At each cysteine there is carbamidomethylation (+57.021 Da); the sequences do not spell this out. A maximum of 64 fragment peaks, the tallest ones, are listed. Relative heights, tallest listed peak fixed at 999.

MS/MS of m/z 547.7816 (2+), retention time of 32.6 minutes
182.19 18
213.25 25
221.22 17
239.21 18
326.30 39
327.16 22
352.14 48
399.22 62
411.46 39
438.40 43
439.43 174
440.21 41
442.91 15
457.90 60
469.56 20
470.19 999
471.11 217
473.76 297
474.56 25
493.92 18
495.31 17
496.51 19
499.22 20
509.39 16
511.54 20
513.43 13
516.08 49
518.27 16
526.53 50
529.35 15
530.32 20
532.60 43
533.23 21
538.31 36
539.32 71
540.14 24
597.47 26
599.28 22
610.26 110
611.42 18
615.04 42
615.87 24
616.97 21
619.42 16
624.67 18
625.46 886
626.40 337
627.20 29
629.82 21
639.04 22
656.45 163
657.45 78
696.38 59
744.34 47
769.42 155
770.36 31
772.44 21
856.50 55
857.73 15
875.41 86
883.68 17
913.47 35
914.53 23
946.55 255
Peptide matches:
* VILIGEACGY (high, 99%)
PTMs: only the fixed ones | Monoisotopic mass: 1093.5478 Da | Precursor mass error: +0.8 ppm | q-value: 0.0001 | Observed mass: 1093.549 Da | Order taken from the database: V1-I2
Fragment matches:
182.19 18 y1+
213.25 25 b2+
221.22 17 ?
239.21 18 y2+
326.30 39 b3+
327.16 22 ?
352.14 48 ?
399.22 62 y3+
411.46 39 a4+
438.40 43 ?
439.43 174 b4+
440.21 41 ?
442.91 15 ?
457.90 60 ?
469.56 20 ?
470.19 999 y4+
471.11 217 y4+ iso1
473.76 297 ?
474.56 25 ?
493.92 18 ?
495.31 17 ?
496.51 19 ?
499.22 20 ?
509.39 16 ?
511.54 20 ?
513.43 13 ?
516.08 49 ?
518.27 16 ?
526.53 50 ?
529.35 15 ?
530.32 20 ?
532.60 43 ?
533.23 21 ?
538.31 36 ?
539.32 71 ?
540.14 24 ?
597.47 26 a6+
599.28 22 y5+
610.26 110 ?
611.42 18 ?
615.04 42 ?
615.87 24 ?
616.97 21 ?
619.42 16 ?
624.67 18 ?
625.46 886 b6+
626.40 337 b6+ iso1
627.20 29 ?
629.82 21 ?
639.04 22 ?
656.45 163 y6+
657.45 78 y6+ iso1
696.38 59 b7+
744.34 47 ?
769.42 155 y7+
770.36 31 y7+ iso1
772.44 21 ?
856.50 55 b8+
857.73 15 ?
875.41 86 ?
883.68 17 ?
913.47 35 b9+
914.53 23 b9+ iso1
946.55 255 ?

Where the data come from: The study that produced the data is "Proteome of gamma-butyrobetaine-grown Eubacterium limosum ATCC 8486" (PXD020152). Species of origin: Eubacterium limosum. Peptides were produced with trypsin as the protease. Source instrument: Orbitrap Fusion. The fragment scans are low resolution (about ±0.5 m/z).